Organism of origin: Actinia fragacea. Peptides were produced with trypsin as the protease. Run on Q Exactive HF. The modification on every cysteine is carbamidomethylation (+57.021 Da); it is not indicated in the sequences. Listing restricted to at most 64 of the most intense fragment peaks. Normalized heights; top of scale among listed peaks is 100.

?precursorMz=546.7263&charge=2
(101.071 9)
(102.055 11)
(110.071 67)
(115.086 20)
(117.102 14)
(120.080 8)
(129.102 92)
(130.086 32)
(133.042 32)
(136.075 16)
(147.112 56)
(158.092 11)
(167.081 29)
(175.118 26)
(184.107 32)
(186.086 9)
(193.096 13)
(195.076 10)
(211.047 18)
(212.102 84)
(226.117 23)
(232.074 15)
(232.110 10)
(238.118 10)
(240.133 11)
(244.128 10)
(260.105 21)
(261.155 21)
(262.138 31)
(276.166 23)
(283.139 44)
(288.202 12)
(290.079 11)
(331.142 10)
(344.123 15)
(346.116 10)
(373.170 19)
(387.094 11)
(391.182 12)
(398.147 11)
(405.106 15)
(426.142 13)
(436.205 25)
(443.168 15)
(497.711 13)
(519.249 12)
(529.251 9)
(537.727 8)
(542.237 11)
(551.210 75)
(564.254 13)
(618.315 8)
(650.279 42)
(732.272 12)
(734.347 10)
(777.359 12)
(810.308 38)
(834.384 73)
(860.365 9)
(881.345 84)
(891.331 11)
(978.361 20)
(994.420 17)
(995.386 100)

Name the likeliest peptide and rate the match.
PNACVCEDK
Probability correct: 99%

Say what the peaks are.
imm. E (102.055), y1-H2O (129.102), y1-NH3 (130.086), imm. C(cam) (133.042), y1 (147.112), NA-CO internal (158.092), a2 (184.107), NA internal (186.086), b2-NH3 (195.076), b2 (212.102), AC internal (232.074), CV-CO internal (232.110), y2-H2O (244.128), CV internal (260.105), y2 (262.138), b3 (283.139), CE internal (290.079), ACV internal (331.142), NAC internal (346.116), y3-H2O (373.170), CED-H2O internal (387.094), y3 (391.182), CED internal (405.106), b4-NH3 (426.142), b4 (443.168), b5 (542.237), y4 (551.210), y5 (650.279), y6 (810.308), y7 (881.345), y8-NH3 (978.361), y8 (995.386)

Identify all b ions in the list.
b2, b3, b4 and b5.

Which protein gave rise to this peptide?
Metalloendopeptidase (LOC116290089, A0A6P8HBG8, Actinia tenebrosa), residues 305 to 313.

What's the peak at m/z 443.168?
The peak at m/z 443.168 belongs to b4, i.e. the first 4 residues (PNAC), charge 1+.

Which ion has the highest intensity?
The peak at m/z 995.386 is the ion y8, which here means the last 8 residues (NACVCEDK), charge 1+.